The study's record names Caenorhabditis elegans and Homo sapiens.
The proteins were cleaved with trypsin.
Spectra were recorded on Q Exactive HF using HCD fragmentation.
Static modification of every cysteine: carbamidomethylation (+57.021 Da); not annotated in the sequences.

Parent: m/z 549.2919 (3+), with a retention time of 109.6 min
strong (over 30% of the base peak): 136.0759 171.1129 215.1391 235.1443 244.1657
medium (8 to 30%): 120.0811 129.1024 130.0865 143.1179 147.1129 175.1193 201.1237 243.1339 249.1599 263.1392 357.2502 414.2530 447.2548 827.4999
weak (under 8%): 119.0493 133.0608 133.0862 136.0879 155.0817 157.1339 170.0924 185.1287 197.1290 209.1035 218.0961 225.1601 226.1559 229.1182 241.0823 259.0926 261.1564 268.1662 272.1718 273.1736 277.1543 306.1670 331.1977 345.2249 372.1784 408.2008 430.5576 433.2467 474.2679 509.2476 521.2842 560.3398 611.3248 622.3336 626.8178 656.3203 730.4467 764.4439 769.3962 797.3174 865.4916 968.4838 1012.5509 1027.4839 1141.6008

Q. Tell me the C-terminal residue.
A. Lysine, symbol K.

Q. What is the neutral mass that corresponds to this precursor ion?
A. 1644.854 Da, the result of (m/z minus 1.00728) times 3.

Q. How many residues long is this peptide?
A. Residues: 14.

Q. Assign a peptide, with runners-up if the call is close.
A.
  VYLEEFTGNHVLPK	99%

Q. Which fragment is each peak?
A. y1 147.1129, y2 244.1657, y3 357.2502, y7 764.4439, y8 865.4916, y8²⁺ 433.2467, y9 1012.5509, y10 1141.6008, b2 263.1392, y1-H2O 129.1024, y1-NH3 130.0865, y2-H2O 226.1559, y11-H2O²⁺ 626.8178, a2 235.1443, internal LE-CO 215.1391, internal EE-H2O 241.0823, internal LE 243.1339, internal YL-CO 249.1599, internal EE 259.0926, internal YL 277.1543, internal LEE 372.1784, internal GNHV 408.2008, imm(F) 120.0811, imm(Y) 136.0759

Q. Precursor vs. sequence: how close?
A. The theoretical value, m/z 549.2910, yields a relative error of +1.6 ppm.

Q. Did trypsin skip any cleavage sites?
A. Missed sites: 0.